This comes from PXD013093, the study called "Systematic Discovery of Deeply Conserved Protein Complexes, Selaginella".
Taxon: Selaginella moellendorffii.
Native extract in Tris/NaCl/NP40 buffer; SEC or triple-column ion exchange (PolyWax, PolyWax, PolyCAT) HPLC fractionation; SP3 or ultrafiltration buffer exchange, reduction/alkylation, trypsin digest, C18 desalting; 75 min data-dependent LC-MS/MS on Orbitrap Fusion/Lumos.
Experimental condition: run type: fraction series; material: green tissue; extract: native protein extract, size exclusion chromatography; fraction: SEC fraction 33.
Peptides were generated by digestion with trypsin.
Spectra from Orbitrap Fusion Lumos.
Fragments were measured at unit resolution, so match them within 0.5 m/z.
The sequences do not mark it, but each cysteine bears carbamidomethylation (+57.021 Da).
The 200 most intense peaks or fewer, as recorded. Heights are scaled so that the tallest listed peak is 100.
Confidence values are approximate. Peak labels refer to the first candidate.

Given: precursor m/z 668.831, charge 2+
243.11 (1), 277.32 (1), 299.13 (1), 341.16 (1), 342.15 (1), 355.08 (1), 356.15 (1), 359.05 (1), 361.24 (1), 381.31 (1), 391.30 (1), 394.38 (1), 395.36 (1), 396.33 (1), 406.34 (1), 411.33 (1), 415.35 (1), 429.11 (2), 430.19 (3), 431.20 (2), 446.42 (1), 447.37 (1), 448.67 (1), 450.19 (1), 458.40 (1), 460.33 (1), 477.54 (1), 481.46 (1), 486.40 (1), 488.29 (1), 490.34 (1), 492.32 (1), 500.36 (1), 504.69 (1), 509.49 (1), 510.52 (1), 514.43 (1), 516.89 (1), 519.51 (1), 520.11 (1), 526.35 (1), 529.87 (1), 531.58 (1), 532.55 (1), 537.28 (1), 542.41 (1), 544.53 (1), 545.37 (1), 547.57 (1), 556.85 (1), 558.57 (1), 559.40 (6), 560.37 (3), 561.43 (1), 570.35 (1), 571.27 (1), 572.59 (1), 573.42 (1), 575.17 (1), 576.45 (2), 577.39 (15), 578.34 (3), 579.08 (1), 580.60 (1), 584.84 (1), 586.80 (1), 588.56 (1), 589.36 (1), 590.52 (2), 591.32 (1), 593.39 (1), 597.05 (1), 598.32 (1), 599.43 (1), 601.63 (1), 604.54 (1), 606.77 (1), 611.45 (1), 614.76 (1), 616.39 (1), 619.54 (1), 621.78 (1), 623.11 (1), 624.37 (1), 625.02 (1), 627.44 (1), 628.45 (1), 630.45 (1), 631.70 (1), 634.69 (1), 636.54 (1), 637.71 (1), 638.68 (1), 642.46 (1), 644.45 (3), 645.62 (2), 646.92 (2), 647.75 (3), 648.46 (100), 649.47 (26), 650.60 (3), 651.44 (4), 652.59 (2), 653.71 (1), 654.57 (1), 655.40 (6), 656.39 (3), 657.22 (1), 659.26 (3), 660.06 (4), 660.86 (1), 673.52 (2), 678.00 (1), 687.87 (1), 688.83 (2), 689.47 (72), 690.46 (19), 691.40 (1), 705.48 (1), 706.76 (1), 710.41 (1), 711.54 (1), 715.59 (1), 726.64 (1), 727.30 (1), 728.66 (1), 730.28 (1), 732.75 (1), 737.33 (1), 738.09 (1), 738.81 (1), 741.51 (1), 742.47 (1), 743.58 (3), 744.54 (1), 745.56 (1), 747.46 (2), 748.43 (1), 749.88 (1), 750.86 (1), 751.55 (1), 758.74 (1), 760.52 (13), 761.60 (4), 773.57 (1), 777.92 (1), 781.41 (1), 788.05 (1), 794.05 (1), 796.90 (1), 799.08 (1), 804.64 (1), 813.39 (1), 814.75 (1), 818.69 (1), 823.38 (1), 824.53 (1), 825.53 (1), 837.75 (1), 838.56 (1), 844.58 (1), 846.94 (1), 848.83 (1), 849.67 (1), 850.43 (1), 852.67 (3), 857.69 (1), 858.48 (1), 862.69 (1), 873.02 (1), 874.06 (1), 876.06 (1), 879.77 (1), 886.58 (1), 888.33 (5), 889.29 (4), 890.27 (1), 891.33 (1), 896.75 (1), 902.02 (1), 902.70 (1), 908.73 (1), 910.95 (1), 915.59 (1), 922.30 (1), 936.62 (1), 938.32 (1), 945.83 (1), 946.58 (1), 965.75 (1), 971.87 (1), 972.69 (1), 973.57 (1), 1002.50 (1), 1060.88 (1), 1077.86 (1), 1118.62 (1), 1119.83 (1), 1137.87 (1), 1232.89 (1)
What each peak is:
y5	577.39
y6	648.46
y7	747.46
b5	590.52
b6	689.47
b7	760.52
y5-H2O	559.40
b7-NH3	743.58
precursor-H2O²⁺	660.06
y5 M+1	578.34
b5 M+1	591.32
y6 M+1	649.47
b6 M+1	690.46
b7-NH3 M+1	744.54
y7 M+1	748.43
b7 M+1	761.60
Proposed sequence: IYNQAVAPNFEA
Estimated probability: 85%
Next best: none of these, 15%
Modified residues: none; Monoisotopic mass: 1335.6459 Da; Explained intensity: 68%; Bond coverage: 3 of 11; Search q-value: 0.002; Measured neutral mass: 1335.647 Da